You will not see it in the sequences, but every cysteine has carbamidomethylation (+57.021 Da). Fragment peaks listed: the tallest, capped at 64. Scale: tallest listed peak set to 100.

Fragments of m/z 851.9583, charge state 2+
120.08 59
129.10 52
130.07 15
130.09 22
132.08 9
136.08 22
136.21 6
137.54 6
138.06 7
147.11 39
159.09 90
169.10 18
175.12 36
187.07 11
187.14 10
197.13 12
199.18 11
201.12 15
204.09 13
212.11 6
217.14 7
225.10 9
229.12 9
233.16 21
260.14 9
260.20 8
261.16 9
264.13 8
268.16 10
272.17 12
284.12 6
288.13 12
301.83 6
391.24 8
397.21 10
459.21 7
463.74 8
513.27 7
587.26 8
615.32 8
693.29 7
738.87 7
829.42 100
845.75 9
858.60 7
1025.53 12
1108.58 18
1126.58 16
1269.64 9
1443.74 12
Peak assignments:
147.11: y1 +K
260.20: y2 +I
391.24: y3 +M
261.16: b2 +FI
829.42: b7
463.74: b8(2+) +P
1025.53: b9 +V
513.27: b9(2+)
1126.58: b10 +T
129.10: y1-18
130.09: y1-17
1108.58: b10-18
233.16: a2
169.10: int. PA
187.07: int. AD
197.13: int. PV
201.12: int. VT
260.14: int. TW-28
284.12: int. PAD
288.13: int. TW
120.08: Imm-F
159.09: Imm-W
Interpretation: FIERPADPVTWMIK
Confidence in the match: 99%
Modified residues: none
Elemental formula: C80H123N19O20S
Theoretical neutral mass: 1701.8912 Da
Mass error: +6.3 ppm
Explained intensity: 66%
Backbone bonds with an ion: 8 of 13
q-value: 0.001
Protein match: Uncharacterized protein (CHLRE_12g495550v5, A8JDM3)
Location: 45-58
Observed mass: 1701.902 Da
Cleavage: one end was not made by the enzyme
Order not fixed by the main ion series: F1-I2, E3-D7

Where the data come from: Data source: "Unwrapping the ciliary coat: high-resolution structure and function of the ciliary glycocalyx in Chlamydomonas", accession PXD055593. Taxonomy: Chlamydomonas reinhardtii. The study characterises the ciliary glycocalyx of Chlamydomonas reinhardtii, whose main component is the mucin-like glycoprotein FMG1B, using cryo-EM, cryo-ET and proteomics, and compares wild type with fmg1b and fmg1a-fmg1b mutants. The runs deposited here are in-source CID LC-MS/MS analyses of isolated cilia from the wild-type strain, used to identify N-glycosites of FMG1B. Sample conditions: strain: M32; genotype: wild type; material: isolated cilia. Protein cleavage by trypsin. How were the spectra acquired? On Q Exactive HF, using HCD.